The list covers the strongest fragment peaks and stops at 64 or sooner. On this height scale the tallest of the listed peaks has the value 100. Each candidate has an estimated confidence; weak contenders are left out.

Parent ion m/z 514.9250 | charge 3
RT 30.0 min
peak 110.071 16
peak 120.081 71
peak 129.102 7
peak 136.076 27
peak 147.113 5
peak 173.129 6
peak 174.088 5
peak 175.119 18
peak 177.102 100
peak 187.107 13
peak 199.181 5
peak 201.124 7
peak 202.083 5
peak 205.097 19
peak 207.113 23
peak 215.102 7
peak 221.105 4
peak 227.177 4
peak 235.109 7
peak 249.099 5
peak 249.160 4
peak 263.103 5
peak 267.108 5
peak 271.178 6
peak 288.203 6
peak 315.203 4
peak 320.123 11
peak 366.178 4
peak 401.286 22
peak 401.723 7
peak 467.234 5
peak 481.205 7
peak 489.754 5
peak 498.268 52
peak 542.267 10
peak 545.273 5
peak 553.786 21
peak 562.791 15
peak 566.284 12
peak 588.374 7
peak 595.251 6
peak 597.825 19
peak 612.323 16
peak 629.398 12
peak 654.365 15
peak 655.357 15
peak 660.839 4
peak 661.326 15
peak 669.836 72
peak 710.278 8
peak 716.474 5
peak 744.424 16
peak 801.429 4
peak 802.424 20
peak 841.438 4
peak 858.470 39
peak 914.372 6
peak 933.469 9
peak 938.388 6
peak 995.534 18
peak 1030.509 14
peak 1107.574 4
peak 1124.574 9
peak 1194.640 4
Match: GFDVEHNDIDLIR (0.99)
PTMs: none | Calculated monoisotopic mass: 1541.7474 Da | Cleavages seen: 10 of 12 | Species: Cellulophaga lytica | Measured neutral mass: 1541.753 Da
Fragment annotation: immonium H (110.071), immonium F (120.081), y1 (175.119), a2 (177.102), internal-DV-28 (187.107), internal-LI-28 (199.181), b2 (205.097), internal-DV (215.102), internal-LI (227.177), internal-FD-28 (235.109), internal-EH-18 (249.099), internal-FD (263.103), internal-EH (267.108), y2-17 (271.178), y2 (288.203), y5^2 (315.203), b3 (320.123), internal-VEH (366.178), y3 (401.286), internal-DVEH (481.205), y8-17^2 (489.754), y8^2 (498.268), y9-18^2 (553.786), y9^2 (562.791), y10^2 (612.323), y5 (629.398), y11-18^2 (660.839), y11-17^2 (661.326), y11^2 (669.836), y6 (744.424), y7-17 (841.438), y7 (858.470), b8 (914.372), y8 (995.534), y9 (1124.574)

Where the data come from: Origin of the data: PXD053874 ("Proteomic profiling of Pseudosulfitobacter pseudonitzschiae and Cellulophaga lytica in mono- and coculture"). Species listed for the study: Cellulophaga lytica and Pseudosulfitobacter pseudonitzschiae. The sample: material: cells from agar colonies; medium: RMAR agar (1.2% agar). The protein sample was treated with trypsin for digestion. Fragmentation by HCD; spectra measured on Orbitrap Exploris 480.